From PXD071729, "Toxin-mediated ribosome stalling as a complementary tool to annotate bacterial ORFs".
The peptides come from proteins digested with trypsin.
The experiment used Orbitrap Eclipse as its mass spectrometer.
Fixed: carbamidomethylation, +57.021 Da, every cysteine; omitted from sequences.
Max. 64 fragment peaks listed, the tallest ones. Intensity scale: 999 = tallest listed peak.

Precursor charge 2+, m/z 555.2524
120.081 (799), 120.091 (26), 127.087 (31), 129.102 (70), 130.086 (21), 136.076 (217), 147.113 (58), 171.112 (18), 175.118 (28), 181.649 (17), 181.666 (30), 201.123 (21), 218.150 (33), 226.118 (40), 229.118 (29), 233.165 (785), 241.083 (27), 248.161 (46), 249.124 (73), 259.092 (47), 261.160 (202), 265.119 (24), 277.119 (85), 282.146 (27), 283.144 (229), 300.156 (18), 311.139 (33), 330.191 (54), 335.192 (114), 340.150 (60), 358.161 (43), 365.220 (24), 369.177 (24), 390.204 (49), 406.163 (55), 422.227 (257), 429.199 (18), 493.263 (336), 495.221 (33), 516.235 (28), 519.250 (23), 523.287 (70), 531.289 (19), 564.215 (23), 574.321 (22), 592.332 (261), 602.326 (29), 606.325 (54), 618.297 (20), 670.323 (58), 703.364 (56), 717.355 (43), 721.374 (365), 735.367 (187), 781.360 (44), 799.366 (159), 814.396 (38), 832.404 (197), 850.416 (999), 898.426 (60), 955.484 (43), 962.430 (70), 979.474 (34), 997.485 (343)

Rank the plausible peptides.
FYEM(ox)TGFAK (confidence 0.99)

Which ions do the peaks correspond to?
120.081 = immonium F; 283.144 = a2; 136.076 = immonium Y; 735.367 = y7-CH4SO; 799.366 = y7; 129.102 = y1-H2O; 523.287 = y5; 962.430 = y8; 898.426 = y8-CH4SO; 147.113 = y1; 670.323 = y6; 606.325 = y6-CH4SO; 781.360 = y7-H2O; 311.139 = b2; 218.150 = y2; 365.220 = y3; 130.086 = y1-NH3; 201.123 = y2-NH3
Likely interfering peptide: LFEEVASSTK [z=2] - 248.161 = y2; 261.160 = b2; 335.192 = y3; 390.204 = b3; 422.227 = y4; 493.263 = y5; 592.332 = y6; 721.374 = y7; 850.416 = y8; 997.485 = y9